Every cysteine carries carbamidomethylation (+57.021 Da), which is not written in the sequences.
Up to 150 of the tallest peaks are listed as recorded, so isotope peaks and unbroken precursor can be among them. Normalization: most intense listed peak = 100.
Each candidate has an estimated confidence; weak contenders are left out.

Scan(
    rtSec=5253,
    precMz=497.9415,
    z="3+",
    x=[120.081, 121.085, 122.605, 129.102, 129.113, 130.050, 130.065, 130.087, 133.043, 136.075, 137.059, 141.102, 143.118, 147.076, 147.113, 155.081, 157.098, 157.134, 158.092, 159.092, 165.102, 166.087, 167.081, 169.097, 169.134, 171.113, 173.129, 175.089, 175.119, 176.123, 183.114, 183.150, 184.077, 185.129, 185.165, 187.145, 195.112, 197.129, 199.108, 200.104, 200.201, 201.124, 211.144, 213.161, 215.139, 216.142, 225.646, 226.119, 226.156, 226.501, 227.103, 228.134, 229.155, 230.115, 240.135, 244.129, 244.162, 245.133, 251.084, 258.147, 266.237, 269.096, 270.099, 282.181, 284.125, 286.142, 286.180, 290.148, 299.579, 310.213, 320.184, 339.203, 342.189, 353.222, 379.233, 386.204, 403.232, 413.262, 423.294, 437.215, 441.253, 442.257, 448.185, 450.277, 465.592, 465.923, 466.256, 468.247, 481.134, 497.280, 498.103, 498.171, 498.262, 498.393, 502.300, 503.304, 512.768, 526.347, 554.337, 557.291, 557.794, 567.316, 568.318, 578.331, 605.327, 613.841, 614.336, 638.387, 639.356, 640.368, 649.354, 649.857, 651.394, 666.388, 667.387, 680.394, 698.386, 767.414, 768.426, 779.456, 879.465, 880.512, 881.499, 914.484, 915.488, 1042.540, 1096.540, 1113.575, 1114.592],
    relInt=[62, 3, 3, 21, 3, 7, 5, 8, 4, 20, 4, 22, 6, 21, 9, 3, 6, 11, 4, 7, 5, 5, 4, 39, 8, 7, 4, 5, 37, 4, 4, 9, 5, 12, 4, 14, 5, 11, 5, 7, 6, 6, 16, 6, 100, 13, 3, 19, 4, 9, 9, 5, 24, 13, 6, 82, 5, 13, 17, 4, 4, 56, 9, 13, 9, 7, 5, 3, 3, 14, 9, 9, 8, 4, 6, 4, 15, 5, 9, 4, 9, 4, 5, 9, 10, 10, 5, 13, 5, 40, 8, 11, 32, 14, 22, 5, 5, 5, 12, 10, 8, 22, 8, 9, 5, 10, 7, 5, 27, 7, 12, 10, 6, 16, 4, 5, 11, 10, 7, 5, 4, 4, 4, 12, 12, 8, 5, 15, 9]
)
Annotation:
imm. F: 120.081
imm. F isotope: 121.085
imm. R: 129.113
y1-NH3: 158.092
y1: 175.119
y1 isotope: 176.123
b2: 195.112
int(PAL): 282.181
y2: 290.148
y5^2: 320.184
b4: 379.233
y3-NH3: 386.204
y3: 403.232
b5: 450.277
y12^3: 465.592
y12^3 isotope: 465.923
y12^3 2nd isotope: 466.256
y4: 502.300
y4 isotope: 503.304
y8-H2O^2: 512.768
y9^2: 557.291
y9^2 isotope: 557.794
b6: 578.331
y10-NH3^2: 605.327
y10^2: 613.841
y5: 639.356
y11^2: 649.354
y11^2 isotope: 649.857
y6: 767.414
y7: 914.484
y7 isotope: 915.488
y8: 1042.540
y9-NH3: 1096.540
y9: 1113.575
Candidate sequences:
1. PPALAQFQHVLDR, probability 99%
Mods: none
Chemical formula: C68H106N20O18
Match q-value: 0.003
Neutral mass: 1490.803 Da
Termini: one end was not made by the enzyme
Residues the ladder does not order: none

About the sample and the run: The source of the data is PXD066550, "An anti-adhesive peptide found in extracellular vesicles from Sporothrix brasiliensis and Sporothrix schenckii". Taxonomy: Sporothrix sp. The protease used was trypsin. Precursors were fragmented using HCD; instrument: Orbitrap Exploris 480.